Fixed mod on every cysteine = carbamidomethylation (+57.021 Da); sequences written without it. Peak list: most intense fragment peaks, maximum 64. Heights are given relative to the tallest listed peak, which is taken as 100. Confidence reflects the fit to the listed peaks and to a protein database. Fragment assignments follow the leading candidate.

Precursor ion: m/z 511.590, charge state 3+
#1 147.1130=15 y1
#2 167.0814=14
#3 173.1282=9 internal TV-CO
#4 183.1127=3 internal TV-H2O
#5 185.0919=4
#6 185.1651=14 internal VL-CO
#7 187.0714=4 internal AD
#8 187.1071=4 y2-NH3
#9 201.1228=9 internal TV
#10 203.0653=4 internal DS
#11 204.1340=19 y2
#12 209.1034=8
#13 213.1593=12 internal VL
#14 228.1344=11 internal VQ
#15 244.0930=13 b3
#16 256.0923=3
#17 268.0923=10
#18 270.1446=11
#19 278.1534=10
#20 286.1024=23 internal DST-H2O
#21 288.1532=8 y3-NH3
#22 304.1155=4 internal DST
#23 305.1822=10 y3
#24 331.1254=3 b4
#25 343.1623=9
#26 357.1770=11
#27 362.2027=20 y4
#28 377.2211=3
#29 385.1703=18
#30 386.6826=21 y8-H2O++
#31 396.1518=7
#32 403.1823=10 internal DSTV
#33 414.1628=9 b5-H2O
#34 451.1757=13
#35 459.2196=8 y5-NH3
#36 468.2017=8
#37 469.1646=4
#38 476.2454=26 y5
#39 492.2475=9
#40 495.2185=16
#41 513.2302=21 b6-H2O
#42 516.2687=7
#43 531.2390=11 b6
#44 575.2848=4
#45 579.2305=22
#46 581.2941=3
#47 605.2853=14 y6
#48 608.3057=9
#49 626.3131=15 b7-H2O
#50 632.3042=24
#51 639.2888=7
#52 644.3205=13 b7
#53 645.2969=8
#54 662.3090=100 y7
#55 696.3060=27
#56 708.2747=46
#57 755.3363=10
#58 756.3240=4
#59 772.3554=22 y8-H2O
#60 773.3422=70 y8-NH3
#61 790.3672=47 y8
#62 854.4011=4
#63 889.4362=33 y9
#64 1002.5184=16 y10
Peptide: GADSTVLVQGENGTGK
Confidence in the match: 0.99
Also possible: nothing close
Mods: none
Elemental formula: C62H105N19O26
Theoretical neutral mass: 1531.7478 Da
Intensity explained: 65%
Cleavages seen: 12 of 15
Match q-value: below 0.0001
Observed mass: 1531.748 Da
Order not shown by the fragments: G1-D3, T5-V6

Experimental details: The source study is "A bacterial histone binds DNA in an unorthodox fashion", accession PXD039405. The sample: organism: Bdellovibrio bacteriovorus; material: cells; extract: whole cell extract; method: Q Exactive, HCD, 120 min gradient. Peptides were generated by digestion with trypsin. Frag. method: HCD.